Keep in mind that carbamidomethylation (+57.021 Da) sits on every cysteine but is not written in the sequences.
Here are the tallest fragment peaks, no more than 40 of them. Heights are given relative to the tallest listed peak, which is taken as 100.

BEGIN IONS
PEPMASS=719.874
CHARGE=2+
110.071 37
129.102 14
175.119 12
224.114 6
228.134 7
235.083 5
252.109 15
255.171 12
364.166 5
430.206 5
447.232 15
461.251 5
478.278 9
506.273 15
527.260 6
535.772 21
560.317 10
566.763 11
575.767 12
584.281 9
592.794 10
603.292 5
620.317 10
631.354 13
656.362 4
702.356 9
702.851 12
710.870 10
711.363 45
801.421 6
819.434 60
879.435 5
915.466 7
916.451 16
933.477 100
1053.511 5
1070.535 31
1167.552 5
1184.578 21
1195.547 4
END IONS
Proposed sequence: unknown

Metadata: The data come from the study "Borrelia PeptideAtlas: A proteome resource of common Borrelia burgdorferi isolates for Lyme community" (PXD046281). The sample derives from Borreliella burgdorferi. Experimental condition: run type: fraction series; strain: B31-5A4; extract: total proteome, high pH reversed-phase fractionation; fraction: fraction 10.